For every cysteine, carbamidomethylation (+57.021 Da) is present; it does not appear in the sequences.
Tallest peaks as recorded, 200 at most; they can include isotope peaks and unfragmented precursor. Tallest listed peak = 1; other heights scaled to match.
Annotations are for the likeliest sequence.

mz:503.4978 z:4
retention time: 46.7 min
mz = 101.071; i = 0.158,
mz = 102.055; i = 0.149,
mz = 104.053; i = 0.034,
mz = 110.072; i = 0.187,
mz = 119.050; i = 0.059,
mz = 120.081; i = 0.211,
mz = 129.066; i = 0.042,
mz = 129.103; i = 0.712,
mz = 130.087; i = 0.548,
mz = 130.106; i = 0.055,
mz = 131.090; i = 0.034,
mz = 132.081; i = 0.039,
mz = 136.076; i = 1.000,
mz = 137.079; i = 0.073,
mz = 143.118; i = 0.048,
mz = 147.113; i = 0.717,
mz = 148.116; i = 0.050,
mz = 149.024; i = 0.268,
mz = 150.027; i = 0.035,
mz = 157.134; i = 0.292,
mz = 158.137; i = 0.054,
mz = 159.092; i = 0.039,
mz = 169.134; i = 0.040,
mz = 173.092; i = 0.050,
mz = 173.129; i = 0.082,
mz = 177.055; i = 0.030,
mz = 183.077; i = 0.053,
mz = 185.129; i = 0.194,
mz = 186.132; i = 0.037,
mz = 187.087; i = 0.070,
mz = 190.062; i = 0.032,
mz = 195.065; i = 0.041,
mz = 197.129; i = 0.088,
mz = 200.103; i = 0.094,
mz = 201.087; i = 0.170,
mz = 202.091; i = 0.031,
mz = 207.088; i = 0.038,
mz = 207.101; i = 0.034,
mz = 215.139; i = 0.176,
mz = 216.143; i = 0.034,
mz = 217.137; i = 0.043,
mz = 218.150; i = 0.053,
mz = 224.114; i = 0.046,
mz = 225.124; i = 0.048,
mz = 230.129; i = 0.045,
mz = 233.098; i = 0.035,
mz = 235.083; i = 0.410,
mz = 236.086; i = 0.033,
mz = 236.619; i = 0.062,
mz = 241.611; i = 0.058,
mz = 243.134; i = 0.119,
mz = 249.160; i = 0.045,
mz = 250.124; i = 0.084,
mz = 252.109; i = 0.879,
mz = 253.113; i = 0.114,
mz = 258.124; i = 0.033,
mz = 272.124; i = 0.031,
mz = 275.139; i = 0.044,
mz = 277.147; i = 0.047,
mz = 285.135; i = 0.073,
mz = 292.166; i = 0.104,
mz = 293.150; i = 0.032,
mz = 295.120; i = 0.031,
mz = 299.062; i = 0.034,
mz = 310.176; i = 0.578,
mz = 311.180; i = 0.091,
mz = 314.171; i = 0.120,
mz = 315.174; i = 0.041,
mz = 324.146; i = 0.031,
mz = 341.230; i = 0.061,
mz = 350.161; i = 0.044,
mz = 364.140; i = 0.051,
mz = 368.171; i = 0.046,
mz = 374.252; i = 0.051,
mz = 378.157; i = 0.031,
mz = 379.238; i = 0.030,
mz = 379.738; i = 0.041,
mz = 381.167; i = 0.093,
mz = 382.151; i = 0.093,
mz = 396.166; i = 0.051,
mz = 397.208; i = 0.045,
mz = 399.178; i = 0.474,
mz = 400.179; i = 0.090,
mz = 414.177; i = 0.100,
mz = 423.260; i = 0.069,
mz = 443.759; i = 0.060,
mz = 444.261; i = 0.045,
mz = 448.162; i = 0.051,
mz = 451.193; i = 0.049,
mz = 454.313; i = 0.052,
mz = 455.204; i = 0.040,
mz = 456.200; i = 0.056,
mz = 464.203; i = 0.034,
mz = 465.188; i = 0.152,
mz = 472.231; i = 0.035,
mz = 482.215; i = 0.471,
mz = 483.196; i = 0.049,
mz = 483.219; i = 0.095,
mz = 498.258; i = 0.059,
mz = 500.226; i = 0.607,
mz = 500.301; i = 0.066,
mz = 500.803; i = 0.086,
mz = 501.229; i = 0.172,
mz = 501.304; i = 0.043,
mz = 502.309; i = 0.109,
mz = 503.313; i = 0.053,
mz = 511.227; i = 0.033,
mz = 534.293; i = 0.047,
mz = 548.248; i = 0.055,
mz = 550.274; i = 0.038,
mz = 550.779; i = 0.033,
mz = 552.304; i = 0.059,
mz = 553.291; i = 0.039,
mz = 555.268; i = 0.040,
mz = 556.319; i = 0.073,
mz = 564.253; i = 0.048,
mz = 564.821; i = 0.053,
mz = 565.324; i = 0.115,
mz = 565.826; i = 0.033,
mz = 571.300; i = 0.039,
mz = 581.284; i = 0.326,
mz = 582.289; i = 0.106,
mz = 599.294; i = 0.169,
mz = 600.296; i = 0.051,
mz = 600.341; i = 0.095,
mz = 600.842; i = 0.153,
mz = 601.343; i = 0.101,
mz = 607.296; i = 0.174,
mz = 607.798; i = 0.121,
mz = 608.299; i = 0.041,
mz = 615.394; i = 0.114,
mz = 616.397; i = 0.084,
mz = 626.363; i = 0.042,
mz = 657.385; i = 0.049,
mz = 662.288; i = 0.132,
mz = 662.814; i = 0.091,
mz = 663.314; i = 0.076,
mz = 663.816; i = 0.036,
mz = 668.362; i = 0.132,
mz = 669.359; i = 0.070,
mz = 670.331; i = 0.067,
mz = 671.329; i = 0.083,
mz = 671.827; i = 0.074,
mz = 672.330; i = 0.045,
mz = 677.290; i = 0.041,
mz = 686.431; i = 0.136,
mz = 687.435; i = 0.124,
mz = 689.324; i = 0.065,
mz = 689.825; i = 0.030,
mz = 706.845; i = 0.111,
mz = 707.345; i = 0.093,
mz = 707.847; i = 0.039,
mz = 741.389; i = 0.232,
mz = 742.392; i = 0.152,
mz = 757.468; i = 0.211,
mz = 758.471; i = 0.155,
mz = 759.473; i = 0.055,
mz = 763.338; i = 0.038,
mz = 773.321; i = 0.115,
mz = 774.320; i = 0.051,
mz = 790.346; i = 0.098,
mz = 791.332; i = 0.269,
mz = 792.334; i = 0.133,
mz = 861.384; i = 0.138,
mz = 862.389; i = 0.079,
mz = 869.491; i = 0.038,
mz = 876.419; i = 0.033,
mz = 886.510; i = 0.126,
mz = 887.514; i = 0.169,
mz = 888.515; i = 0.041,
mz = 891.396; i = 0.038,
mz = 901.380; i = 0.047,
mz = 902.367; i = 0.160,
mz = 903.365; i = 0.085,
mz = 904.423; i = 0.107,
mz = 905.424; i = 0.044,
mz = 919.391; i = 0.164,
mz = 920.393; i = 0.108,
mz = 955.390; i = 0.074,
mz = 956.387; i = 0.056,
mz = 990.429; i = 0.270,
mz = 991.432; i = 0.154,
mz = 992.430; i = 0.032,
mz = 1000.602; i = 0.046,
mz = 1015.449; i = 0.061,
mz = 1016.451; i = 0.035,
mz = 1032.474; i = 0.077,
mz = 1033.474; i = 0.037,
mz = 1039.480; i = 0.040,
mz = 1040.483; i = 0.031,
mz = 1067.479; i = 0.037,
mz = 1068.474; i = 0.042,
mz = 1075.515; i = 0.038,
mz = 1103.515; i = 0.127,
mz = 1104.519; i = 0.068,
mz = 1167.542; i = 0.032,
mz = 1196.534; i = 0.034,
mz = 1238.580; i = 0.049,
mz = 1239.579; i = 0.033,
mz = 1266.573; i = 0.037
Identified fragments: [(136.076, "immonium Y"), (252.109, "b2"), (147.113, "y1"), (129.103, "y1-H2O"), (500.226, "b4"), (310.176, "y2"), (130.087, "y1-NH3"), (399.178, "b3"), (482.215, "b4-H2O"), (235.083, "b2-NH3"), (581.284, "b5-H2O"), (120.081, "immonium F"), (110.072, "immonium H"), (215.139, "internal EI-CO"), (607.296, "y9++"), (501.229, "b4 isotope"), (599.294, "b5"), (101.071, "immonium Q"), (102.055, "immonium E"), (607.798, "y9++ isotope"), (243.134, "internal EI"), (253.113, "b2 isotope"), (706.845, "y11++"), (582.289, "b5-H2O isotope"), (292.166, "y2-H2O"), (483.219, "b4-H2O isotope"), (200.103, "internal AQ"), (707.345, "y11++ isotope"), (381.167, "b3-H2O"), (382.151, "b3-NH3"), (311.180, "y2 isotope"), (662.814, "y10-NH3++"), (400.179, "b3 isotope"), (671.329, "y10++"), (663.314, "y10-NH3++ isotope"), (671.827, "y10++ isotope"), (285.135, "internal HF"), (137.079, "immonium Y isotope"), (423.260, "y3"), (670.331, "b6"), (552.304, "y4"), (241.611, "b4-H2O++"), (130.106, "y1-H2O isotope"), (548.248, "internal ERFD"), (600.296, "b5 isotope"), (148.116, "y1 isotope"), (483.196, "b4-NH3"), (225.124, "internal EI-H2O"), (534.293, "y4-H2O"), (224.114, "a2"), (672.330, "y10++ 2nd isotope"), (608.299, "y9++ 2nd isotope"), (571.300, "a5"), (707.847, "y11++ 2nd isotope"), (550.274, "y8++"), (663.816, "y10-NH3++ 2nd isotope"), (472.231, "a4"), (216.143, "internal EI-CO isotope"), (131.090, "y1-NH3 isotope"), (236.086, "b2-NH3 isotope"), (550.779, "y8++ isotope"), (293.150, "y2-NH3")]
Top candidate: NHFTVAQNERFDEIYK - 0.99
Monoisotopic mass: 2009.9595 Da
Precursor mass error: +1.3 ppm
Explained intensity: 52%
Protein: Sulfotransferase 1C2 (Sult1c2, Q9D939)
Species: Mus musculus
Neutral mass: 2009.962 Da

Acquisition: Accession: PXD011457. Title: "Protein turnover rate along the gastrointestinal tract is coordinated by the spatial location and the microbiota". This one is from Mus musculus. Experimental condition: fraction: SAX fraction pH 3. The digestion used trypsin. Fragmented by HCD.